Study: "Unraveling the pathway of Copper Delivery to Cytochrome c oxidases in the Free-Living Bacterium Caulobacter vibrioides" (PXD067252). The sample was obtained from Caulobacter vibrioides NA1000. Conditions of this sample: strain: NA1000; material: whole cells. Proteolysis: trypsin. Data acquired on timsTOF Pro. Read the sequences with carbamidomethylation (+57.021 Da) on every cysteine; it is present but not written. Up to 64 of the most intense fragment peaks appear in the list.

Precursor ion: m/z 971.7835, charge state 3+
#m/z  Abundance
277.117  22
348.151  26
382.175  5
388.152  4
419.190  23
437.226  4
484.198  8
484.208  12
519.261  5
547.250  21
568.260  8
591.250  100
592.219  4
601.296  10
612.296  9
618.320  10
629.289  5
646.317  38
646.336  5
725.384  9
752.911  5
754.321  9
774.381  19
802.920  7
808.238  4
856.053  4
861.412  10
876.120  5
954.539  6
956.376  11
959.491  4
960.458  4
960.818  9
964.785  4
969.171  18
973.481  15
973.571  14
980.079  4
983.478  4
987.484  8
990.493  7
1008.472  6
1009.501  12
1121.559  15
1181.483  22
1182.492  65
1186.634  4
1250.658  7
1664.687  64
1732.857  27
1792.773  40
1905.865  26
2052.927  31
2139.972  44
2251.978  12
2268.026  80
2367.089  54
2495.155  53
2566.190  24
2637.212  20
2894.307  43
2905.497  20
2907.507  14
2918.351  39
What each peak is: 568.260 y4 | 754.321 y6 +AD | 956.376 y8 +SD | 1181.483 y10 +PQ | 591.250 y10²⁺ | 1664.687 y15 | 1792.773 y16 +K | 1905.865 y17 +L | 2052.927 y18 +F | 2139.972 y19 +S | 2268.026 y20 +Q | 2367.089 y21 +V | 2495.155 y22 +Q | 2566.190 y23 +A | 2637.212 y24 +A | 277.117 b2 +FE | 348.151 b3 +A | 419.190 b4 +A | 547.250 b5 +Q | 646.317 b6 +V | 774.381 b7 +Q | 861.412 b8 +S | 1008.472 b9 +F | 1121.559 b10 +L | 1732.857 b16 | 629.289 b6-NH3 | 618.320 a6
Interpretation: FEAAQVQSFLKPGEAEPQSDADFMDR
ID confidence: 99%
Theoretical neutral mass: 2912.3287 Da
Share of listed intensity explained: 66%
Bonds covered: 14 of 25
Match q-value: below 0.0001
Neutral mass: 2912.329 Da
Order not shown by the fragments: F1-E2, P12-E16, P17-Q18, S19-D20, A21-D22, F23-R26